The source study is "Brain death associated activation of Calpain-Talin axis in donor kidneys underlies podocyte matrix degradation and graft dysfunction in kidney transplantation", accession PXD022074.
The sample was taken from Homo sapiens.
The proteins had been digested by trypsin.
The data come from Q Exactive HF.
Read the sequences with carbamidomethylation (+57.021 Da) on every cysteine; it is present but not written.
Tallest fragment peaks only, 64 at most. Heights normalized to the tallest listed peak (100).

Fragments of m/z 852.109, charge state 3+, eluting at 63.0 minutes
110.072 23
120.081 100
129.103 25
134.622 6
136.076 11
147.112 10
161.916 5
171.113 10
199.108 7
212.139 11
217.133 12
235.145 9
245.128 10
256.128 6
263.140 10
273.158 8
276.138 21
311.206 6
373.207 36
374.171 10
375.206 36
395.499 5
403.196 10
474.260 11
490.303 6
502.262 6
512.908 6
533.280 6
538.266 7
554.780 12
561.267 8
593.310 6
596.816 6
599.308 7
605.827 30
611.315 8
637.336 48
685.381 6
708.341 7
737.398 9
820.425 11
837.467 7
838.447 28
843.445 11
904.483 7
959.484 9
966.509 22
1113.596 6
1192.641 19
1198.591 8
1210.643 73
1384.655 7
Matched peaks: 147.112 y1+; 373.207 y3+; 474.260 y4+; 611.315 y5+; 837.467 y7+; 966.509 y8+; 1113.596 y9+; 1210.643 y10+; 605.827 y10++; 959.484 y17++; 276.138 b2+; 375.206 b3+; 538.266 b4+; 637.336 b5+; 599.308 b11++; 129.103 y1-H2O+; 593.310 y5-H2O+; 1192.641 y10-H2O+; 596.816 y10-H2O++; 212.139 b2-CH4SO+; 311.206 b3-CH4SO+; 554.780 b10-H2O++; 171.113 internal-PT-CO; 199.108 internal-PT; 217.133 internal-FP-CO; 235.145 internal-VY-CO; 245.128 internal-FP; 256.128 internal-PTG; 263.140 internal-VY; 374.171 internal-PFE; 403.196 internal-PTGF; 490.303 internal-KVYV; 561.267 internal-PTGFSA; 737.398 internal-PFELLH; 110.072 imm H; 120.081 imm F; 136.076 imm Y
Best match: M[Oxidation]KVYVPTGFSAFPFELLHTPEK, 0.99
Chemical formula: C122H180N26O32S; Bonds covered: 13 of 21; Protein: Epoxide hydrolase 1 (EPHX1, P07099); Residues the ladder does not order: M1-K2, P6-A11, P20-E21